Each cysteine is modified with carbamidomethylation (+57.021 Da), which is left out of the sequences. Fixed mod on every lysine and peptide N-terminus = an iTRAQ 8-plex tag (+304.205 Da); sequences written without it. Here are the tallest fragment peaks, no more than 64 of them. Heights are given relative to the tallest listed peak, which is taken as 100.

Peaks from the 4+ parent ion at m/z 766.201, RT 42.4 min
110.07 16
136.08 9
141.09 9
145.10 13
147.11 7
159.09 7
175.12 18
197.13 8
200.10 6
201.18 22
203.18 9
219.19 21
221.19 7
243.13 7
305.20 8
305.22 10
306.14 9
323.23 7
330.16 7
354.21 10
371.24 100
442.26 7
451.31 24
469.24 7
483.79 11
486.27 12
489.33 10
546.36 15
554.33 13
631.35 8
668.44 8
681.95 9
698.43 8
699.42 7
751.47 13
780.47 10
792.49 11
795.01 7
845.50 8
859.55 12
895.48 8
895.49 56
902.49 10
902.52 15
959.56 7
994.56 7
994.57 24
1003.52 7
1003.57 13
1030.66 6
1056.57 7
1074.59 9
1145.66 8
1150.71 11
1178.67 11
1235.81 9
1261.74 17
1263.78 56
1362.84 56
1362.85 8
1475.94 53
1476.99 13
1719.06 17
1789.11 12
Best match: HILRPGTALVLLEAQAATGFVIDPVR
Estimated confidence: 99%
Molecular formula: C133[13C]7H233N38[15N]O37 | Calculated monoisotopic mass: 3060.7755 Da | Matched intensity: 44% | Bond coverage: 16 of 25 | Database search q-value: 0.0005 | Neutral mass: 3060.775 Da | Residues whose order the peaks leave open: R4-A8, Q15-A16, F20-I22, P24-V25
Ion assignments:
m/z 371.24: y(3)+
m/z 1263.78: b(9)+
m/z 1475.94: b(11)+
m/z 175.12: y(1)+
m/z 110.07: imm H
m/z 902.52: y(8)+
m/z 1003.57: y(9)+
m/z 486.27: y(4)+
m/z 859.55: b(13)++
m/z 1789.11: b(14)+
m/z 1150.71: b(8)+
m/z 354.21: y(3)-NH3+
m/z 306.14: internal TGF
m/z 1074.59: y(10)+
m/z 197.13: internal PV
m/z 668.44: b(3)+
m/z 845.50: y(7)+
m/z 1362.85: b(10)+
m/z 1056.57: y(10)-H2O+
m/z 243.13: internal LE
m/z 442.26: b(1)+
m/z 795.01: b(12)++
m/z 469.24: y(4)-NH3+
m/z 200.10: internal AQ

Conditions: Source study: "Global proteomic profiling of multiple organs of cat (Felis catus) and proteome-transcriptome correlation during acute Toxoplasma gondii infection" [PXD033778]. The sample was taken from Felis catus. Recorded for this sample: time: 7 days post-infection. The protease used was trypsin. Data acquired on TripleTOF 5600.